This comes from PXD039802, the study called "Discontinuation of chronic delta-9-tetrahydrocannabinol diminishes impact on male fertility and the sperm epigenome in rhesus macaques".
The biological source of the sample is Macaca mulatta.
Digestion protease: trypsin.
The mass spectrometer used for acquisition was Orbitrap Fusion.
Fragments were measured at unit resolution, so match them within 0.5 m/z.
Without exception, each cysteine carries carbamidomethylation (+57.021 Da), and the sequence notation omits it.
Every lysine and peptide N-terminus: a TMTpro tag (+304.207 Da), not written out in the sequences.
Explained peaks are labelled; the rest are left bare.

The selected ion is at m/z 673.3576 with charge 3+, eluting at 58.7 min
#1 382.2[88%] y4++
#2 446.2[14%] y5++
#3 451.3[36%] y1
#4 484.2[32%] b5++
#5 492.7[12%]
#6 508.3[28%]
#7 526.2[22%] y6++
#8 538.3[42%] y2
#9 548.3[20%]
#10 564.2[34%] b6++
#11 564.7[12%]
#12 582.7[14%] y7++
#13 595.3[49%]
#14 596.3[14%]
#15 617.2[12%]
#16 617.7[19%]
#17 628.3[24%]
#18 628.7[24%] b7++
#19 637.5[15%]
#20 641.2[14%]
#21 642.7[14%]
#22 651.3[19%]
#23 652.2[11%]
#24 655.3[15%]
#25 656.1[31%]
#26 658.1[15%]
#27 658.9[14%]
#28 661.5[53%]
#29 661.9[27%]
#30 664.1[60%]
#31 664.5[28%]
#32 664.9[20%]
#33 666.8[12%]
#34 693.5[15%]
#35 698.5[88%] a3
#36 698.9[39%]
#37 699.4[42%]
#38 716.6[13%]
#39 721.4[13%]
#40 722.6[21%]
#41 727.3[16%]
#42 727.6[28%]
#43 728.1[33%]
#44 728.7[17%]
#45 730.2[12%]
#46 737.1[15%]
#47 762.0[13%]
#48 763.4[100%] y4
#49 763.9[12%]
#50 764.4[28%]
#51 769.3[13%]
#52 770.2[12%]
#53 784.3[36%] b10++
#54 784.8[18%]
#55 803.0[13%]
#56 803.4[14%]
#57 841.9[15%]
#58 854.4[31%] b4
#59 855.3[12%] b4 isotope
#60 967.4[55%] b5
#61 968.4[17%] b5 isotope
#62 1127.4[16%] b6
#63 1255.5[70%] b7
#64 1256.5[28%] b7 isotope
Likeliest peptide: EEYQLCQPQSK 0.99
Modifications: only the fixed ones; Chemical formula: C75[13C]14H142N18[15N]4O28S; Monoisotopic mass: 2017.0436 Da; Intensity explained: 45%; Cleavages seen: 6 of 10; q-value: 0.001; Precursor neutral mass: 2017.051 Da